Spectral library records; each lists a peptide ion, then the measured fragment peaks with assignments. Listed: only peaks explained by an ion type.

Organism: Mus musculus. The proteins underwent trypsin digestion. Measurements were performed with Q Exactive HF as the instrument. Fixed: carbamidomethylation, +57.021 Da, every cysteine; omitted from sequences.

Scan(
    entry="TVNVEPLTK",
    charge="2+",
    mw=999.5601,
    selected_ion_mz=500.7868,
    ms2=[(173.13,100,"a2+"),(129.10,64,"y1-H2O+"),(458.30,48,"y4+"),(201.12,41,"b2+"),(248.16,19,"y2+"),(102.06,16,"Imm-E"),(800.45,12,"y7+"),(147.11,11,"y1+"),(569.33,10,"y5-H2O+"),(312.19,7,"int. PLT"),(230.15,4,"y2-H2O+"),(326.17,3,"int. VEP"),(587.35,3,"y5+"),(343.16,3,"int. NVE"),(361.25,2,"y3+"),(294.18,2,"int. PLT-H2O")]
)
Chance of being right: 0.99

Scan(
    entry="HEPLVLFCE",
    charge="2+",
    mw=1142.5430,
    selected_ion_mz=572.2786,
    ms2=[(120.08,100,"Imm-F"),(267.11,61,"b2+"),(308.09,45,"y2+"),(689.40,45,"b6+"),(133.04,40,"Imm-C(cam)"),(576.31,37,"b5+"),(290.08,30,"y2-H2O+"),(211.14,27,"int. PL"),(110.07,26,"Imm-H"),(148.06,25,"y1+"),(310.21,25,"int. PLV"),(249.10,21,"b2-H2O+"),(130.05,15,"y1-H2O+"),(239.11,15,"a2+"),(423.30,13,"int. PLVL"),(183.15,11,"int. PL-CO"),(477.25,10,"b4+"),(233.16,9,"int. LF-CO"),(548.32,8,"a5+"),(661.41,7,"a6+"),(185.17,6,"int. LV-CO"),(102.06,5,"Imm-E"),(213.16,5,"int. LV"),(449.25,3,"a4+"),(261.16,3,"int. LF"),(671.39,3,"b6-H2O+"),(439.26,2,"int. EPLV")]
)
Chance of being right: 0.99